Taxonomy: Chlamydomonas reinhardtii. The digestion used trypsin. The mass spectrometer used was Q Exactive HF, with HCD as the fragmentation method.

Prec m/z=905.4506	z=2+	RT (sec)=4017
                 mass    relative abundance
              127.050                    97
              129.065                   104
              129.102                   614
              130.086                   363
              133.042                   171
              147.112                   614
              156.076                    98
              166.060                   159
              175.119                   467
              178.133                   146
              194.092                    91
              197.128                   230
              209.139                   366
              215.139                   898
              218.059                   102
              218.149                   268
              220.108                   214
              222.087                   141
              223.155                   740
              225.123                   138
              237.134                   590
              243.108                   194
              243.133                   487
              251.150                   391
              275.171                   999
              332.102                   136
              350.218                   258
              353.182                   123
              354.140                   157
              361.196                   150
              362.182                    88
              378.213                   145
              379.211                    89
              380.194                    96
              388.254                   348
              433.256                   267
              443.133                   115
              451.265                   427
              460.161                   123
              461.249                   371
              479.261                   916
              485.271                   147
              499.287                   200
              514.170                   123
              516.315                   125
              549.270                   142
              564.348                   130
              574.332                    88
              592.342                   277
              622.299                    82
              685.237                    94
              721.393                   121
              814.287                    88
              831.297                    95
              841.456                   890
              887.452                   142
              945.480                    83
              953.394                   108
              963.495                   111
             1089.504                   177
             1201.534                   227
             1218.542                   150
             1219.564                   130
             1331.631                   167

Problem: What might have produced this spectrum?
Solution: EIVHIQ(deam)GGQC(cam)GNQIGAK
Posterior probability: 98%
Alternatives: -

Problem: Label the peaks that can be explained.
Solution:
| m/z | ion |
|---|---|
| 129.065 | GA internal |
| 129.102 | y1-18 |
| 130.086 | y1-17 |
| 133.042 | imm C(cam) |
| 147.112 | y1 |
| 209.139 | VH-28 internal |
| 215.139 | a2 |
| 218.059 | C(cam)G internal |
| 218.149 | y2 |
| 223.155 | HI-28 internal |
| 225.123 | b2-18 |
| 237.134 | VH internal |
| 243.108 | NQ internal |
| 243.133 | b2 |
| 251.150 | HI internal |
| 275.171 | y3 |
| 332.102 | C(cam)GN internal |
| 350.218 | IVH internal |
| 380.194 | HIQ(deam) internal |
| 388.254 | y4 |
| 451.265 | a4 |
| 460.161 | QC(cam)GN internal |
| 461.249 | b4-18 |
| 479.261 | b4 |
| 499.287 | y5-17 |
| 516.315 | y5 |
| 564.348 | a5 |
| 574.332 | b5-18 |
| 592.342 | b5 |
| 721.393 | b6 |
| 945.480 | b9-18 |
| 963.495 | b9 |
| 1089.504 | y11 |
| 1201.534 | y12-17 |
| 1218.542 | y12 |
| 1331.631 | y13 |

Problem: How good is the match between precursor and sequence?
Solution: Against the calculated m/z of 905.4492, the error is +1.5 ppm.